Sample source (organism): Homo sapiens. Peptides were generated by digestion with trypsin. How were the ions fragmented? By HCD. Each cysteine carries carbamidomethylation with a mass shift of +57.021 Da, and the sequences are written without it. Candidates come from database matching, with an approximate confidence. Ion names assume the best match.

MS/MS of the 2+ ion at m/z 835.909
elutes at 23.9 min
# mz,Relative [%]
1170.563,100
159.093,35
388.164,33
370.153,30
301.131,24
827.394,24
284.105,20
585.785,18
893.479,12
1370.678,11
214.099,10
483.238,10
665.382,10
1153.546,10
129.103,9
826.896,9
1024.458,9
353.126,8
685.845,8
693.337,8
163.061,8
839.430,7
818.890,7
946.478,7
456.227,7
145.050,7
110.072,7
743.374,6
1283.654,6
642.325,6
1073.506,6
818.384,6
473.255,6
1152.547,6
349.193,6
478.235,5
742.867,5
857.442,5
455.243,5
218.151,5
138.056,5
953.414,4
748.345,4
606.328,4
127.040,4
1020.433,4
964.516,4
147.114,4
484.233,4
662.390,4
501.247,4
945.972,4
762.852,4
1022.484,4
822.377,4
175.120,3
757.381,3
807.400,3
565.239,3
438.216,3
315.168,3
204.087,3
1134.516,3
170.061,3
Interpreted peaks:
y1 +K 147.114
y2 +A 218.151
y3 +M 349.193
y4 +E 478.235
y5 +K 606.328
y7 +NH 857.442
y9 +SE 1073.506
y10 +P 1170.563
y10^2 585.785
y11 +L 1283.654
y11^2 642.325
y12 +S 1370.678
y12^2 685.845
y13^2 +N 742.867
b2 +WN 301.131
b3 +S 388.164
b4 +L 501.247
b13^2 762.852
y1-H2O 129.103
y7-H2O 839.430
y10-H2O 1152.547
y10-NH3 1153.546
b2-NH3 284.105
b3-H2O 370.153
b4-H2O 483.238
a4 473.255
precursor-H2O^2 826.896
precursor-NH3^2 827.394
internal-NSL 315.168
internal-PSENH 565.239
internal-PSENHK 693.337
imm H 110.072
imm W 159.093
y13^2+i 743.374
Top hit: WNSLPSENHKEMAK - 99%
Chemical formula: C72H111N21O23S
Theoretical neutral mass: 1669.7882 Da
Share of listed intensity explained: 73%
Backbone bonds with an ion: 11 of 13
Protein: Mitochondrial import receptor subunit TOM34 (TOMM34, Q15785)
Observed mass: 1669.803 Da
Residues the ladder does not order: S6-E7, N8-H9